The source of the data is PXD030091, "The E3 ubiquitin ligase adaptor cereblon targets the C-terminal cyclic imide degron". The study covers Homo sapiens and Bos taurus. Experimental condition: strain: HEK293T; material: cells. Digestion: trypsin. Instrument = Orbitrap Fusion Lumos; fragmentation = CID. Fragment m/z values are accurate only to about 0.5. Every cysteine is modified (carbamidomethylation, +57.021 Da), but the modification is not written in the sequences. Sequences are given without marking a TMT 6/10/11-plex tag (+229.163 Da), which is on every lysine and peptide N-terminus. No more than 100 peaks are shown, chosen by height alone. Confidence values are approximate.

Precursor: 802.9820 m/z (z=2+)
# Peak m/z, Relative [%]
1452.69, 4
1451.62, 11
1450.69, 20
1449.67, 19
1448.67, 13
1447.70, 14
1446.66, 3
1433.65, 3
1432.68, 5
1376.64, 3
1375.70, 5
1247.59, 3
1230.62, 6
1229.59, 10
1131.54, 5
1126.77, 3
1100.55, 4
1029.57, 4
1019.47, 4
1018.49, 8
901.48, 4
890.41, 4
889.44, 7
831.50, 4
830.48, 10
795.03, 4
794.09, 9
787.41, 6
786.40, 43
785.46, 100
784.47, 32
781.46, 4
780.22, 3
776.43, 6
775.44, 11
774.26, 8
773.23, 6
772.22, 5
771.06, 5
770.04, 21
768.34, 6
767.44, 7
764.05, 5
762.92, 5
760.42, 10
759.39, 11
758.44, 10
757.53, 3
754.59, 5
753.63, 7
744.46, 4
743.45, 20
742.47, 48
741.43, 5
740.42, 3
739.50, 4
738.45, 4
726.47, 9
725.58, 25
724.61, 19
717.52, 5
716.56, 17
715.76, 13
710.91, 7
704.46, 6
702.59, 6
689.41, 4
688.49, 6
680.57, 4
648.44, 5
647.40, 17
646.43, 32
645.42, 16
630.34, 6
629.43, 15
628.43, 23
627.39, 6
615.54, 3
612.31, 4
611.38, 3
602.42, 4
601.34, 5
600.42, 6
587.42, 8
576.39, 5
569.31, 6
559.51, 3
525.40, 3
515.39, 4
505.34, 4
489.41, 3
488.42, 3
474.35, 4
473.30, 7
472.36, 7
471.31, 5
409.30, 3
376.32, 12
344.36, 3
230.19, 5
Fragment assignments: 376.32 y1, 505.34 y2, 576.39 y3, 647.40 y4, 704.46 y5, 775.44 y6, 889.44 y7, 1018.49 y8, 587.42 b1, 716.56 b2, 830.48 b3, 901.48 b4, 1029.57 b6, 1229.59 b8, 757.53 y6-18, 758.44 y6-17, 559.51 a1, 688.49 a2, 794.09 prec-18^2+, 648.44 y4 M+1, 717.52 b2 M+1, 776.43 y6 M+1, 831.50 b3 M+1, 890.41 y7 M+1, 1019.47 y8 M+1, 1230.62 b8 M+1
Sequence: KENAGAAEK
Reliability: very high
Elemental formula: C61[13C]12H124N15[15N]3O21 | Calculated mass: 1603.9502 Da | Mass error: -0.5 ppm | Share of listed intensity explained: 20% | Backbone bonds with an ion: 8 of 8 | Measured neutral mass: 1603.949 Da | Order not shown by the fragments: none